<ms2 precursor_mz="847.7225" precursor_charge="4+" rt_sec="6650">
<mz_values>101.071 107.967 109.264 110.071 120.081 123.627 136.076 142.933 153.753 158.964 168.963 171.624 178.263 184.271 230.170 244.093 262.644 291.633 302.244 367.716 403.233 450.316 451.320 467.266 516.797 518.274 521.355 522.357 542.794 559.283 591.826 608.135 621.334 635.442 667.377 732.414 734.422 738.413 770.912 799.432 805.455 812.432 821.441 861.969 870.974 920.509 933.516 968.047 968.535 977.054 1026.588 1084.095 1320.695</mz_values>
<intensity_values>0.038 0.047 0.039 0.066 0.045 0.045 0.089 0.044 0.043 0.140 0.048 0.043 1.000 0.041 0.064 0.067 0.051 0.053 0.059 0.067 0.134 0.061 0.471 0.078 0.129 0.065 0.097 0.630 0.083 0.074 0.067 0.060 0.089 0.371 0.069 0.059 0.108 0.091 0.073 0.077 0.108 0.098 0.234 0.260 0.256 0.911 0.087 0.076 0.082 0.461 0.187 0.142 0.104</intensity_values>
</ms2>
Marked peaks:
| m/z | ion |
|---|---|
| 451.320 | y(1)+ |
| 522.357 | y(2)+ |
| 635.442 | y(3)+ |
| 621.334 | b(4)+ |
| 734.422 | b(5)+ |
| 805.455 | b(6)+ |
| 933.516 | b(7)+ |
| 770.912 | b(14)++ |
| 821.441 | b(15)++ |
| 870.974 | b(16)++ |
| 920.509 | b(17)++ |
| 977.054 | b(18)++ |
| 1026.588 | b(19)++ |
| 1084.095 | b(20)++ |
| 1320.695 | b(24)++ |
| 812.432 | b(15)-H2O++ |
| 861.969 | b(16)-H2O++ |
| 968.047 | b(18)-H2O++ |
| 968.535 | b(18)-NH3++ |
| 244.093 | int DQ |
| 101.071 | immonium Q |
| 110.071 | immonium H |
Candidate: (tmtpro)-MGAGIAQVAAATGHTVVLVDQTEDILAK(tmtpro), 99%
Modifications: a TMTpro tag on the N-terminus and a TMTpro tag on K28
Mass error: -3.5 ppm
Intensity explained: 62%
Backbone bonds with an ion: 15 of 27
Protein: Hydroxyacyl-coenzyme A dehydrogenase, mitochondrial (Hadh, Q61425)
Residues: 38-65
Species: Mus musculus
Precursor neutral mass: 3386.861 Da
Termini: one end was not made by the enzyme

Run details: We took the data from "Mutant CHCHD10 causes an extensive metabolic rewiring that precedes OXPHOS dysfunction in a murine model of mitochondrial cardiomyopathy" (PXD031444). Derived from Mus musculus. Conditions of this sample: material: heart. The digesting enzyme was trypsin. MS2 spectra: HCD, acquired on Orbitrap Fusion Lumos.